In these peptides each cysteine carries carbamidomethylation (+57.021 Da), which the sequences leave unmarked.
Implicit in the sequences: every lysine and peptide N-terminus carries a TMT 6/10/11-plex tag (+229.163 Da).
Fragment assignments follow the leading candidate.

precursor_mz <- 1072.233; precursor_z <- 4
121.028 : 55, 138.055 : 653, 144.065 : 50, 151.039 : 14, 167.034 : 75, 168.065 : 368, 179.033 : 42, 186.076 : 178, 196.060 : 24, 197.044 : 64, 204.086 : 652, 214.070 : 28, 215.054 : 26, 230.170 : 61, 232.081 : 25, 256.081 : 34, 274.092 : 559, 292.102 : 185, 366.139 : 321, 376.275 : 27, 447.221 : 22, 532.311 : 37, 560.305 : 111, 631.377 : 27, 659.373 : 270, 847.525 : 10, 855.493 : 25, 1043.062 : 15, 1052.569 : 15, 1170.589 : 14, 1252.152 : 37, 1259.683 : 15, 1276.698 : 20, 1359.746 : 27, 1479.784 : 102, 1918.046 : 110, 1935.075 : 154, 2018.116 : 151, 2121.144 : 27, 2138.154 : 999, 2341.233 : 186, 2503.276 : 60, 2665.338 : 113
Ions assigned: 138.055 HexNAc fragment oxonium, 144.065 HexNAc fragment oxonium, 168.065 HexNAc-2H2O oxonium, 186.076 HexNAc-H2O oxonium, 204.086 HexNAc oxonium, 230.170 tag ion, 366.139 HexHexNAc oxonium, 376.275 y1, 447.221 b2, 532.311 a3, 560.305 b3, 631.377 a4, 659.373 b4, 855.493 b6, 1252.152 Y3^2, 1259.683 y9-17, 1276.698 y9, 1935.075 Y0, 2138.154 Y1, 2341.233 Y2, 2503.276 Y3, 2665.338 Y4
Rank 1: CGLVPVLAENYNK carrying about 2351 Da of N-glycan of unsettled composition - 90%

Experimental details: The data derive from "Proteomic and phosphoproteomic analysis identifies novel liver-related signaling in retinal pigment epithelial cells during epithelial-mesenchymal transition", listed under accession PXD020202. Sample from Homo sapiens. The sample: strain: hiPSC-derived retinal pigment epithelium (from IMR-90 fibroblast iPSCs); material: cells. The protease here was trypsin. Instrument | Q Exactive. Fragment peaks have been charge-reduced to 1+ wherever their charge could be determined.